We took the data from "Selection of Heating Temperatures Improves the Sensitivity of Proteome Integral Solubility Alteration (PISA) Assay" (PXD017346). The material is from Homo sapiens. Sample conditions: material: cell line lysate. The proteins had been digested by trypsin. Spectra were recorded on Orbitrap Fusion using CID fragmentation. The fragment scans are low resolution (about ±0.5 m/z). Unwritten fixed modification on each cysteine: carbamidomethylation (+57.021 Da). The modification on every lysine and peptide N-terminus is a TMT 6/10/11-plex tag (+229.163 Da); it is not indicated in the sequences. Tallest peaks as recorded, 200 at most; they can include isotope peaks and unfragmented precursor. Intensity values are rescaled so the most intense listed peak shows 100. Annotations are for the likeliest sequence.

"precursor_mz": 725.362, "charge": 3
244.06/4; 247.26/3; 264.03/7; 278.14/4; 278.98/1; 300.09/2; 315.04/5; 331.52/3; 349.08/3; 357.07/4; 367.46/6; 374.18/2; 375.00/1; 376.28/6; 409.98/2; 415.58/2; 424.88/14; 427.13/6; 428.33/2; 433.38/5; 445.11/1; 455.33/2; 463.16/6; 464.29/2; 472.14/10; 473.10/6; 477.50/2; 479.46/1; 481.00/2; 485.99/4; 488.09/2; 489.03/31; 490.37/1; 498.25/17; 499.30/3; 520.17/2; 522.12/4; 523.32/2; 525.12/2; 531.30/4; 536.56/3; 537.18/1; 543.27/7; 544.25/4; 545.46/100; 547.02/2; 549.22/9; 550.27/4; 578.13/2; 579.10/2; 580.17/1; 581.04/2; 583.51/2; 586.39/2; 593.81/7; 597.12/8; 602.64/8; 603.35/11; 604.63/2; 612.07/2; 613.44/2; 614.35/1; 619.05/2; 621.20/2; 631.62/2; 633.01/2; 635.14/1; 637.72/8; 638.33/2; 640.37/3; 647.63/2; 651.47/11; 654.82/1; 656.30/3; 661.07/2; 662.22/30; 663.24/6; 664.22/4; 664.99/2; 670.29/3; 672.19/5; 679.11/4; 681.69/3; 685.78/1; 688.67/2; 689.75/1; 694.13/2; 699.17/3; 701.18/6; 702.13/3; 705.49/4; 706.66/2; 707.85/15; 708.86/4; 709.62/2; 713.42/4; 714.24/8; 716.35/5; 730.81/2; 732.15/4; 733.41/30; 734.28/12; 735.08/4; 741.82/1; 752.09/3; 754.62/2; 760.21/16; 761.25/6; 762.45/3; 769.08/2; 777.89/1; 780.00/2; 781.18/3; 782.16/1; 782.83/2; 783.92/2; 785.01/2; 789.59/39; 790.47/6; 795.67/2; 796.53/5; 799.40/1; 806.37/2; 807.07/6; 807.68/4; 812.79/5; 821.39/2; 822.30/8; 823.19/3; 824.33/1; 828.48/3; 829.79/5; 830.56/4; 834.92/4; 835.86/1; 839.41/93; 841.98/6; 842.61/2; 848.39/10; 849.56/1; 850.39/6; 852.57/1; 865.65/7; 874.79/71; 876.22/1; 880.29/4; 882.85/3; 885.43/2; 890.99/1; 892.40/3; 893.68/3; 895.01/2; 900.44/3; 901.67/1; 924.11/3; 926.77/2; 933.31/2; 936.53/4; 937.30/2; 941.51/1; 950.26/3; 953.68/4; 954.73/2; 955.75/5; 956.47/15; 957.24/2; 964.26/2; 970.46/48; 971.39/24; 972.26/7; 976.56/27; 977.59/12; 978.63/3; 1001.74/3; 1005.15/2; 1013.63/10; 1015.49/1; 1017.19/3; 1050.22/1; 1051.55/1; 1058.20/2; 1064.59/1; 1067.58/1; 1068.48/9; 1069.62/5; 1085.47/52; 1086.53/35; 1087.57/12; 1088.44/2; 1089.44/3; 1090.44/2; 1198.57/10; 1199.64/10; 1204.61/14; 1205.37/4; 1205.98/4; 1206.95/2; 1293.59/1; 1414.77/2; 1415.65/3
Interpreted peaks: b8 2+ 545.46, b13 2+ 839.41, b14 2+ 874.79, y9 1085.47, y8 970.46, b12 2+ 789.59, y9 13C 1086.53, b7 2+ 489.03, b5 733.41, b4 662.22, b7 976.56, y8 13C 971.39, y4 498.25, y6 760.21, b11 2+ 707.85, b15 2+ 956.47, b6 2+ 424.88, b9 1204.61, b5 13C 734.28, b7 13C 977.59, b10 2+ 651.47, b6 848.39, y10 1198.57, y9-NH3 1068.48, b3 549.22, b9 2+ 602.64, y2 264.03, b4 13C 663.24, y6 13C 761.25, y3 427.13, y9-NH3 13C 1069.62, b3 13C 550.27, b3-H2O 531.30, y4 13C 499.30, y3 13C 428.33, b6 13C 849.56
Sequence: DGFLADQLDPIYVAYNM
Confidence: high
Modified residues: only the fixed ones | Chemical formula: C97[13C]4H149N20[15N]O30S | Bonds covered: 13 of 16 | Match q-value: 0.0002 | Precursor neutral mass: 2173.064 Da